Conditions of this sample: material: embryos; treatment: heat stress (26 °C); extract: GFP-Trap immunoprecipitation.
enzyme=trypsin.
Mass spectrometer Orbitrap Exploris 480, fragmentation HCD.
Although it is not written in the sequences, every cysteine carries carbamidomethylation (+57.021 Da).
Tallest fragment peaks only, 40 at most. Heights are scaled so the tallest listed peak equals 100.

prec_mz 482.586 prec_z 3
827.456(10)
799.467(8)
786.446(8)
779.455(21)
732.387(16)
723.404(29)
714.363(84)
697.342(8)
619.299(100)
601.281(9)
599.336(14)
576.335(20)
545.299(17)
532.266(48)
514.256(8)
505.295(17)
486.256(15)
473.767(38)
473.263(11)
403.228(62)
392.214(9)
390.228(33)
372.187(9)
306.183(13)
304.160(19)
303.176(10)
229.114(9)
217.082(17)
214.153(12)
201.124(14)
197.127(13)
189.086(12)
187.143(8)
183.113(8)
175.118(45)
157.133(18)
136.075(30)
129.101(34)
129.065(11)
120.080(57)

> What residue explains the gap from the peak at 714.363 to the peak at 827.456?
gap=113.093; residue=leucine or isoleucine (L/I); residue mass=113.084

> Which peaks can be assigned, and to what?
- 175.118: y(1) +R
- 304.160: y(2) +E
- 403.228: y(3) +V
- 532.266: y(4) +E
- 619.299: y(5) +S
- 732.387: y(6) +L
- 486.256: b(4)
- 599.336: b(5) +L
- 714.363: b(6) +D
- 827.456: b(7) +L
- 514.256: y(4)-H2O
- 697.342: b(6)-NH3
- 183.113: int(LS-H2O)
- 189.086: int(SE-CO)
- 201.124: int(LS)
- 217.082: int(SE)

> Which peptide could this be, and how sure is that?
#1 KLDELDLSEVER	0.99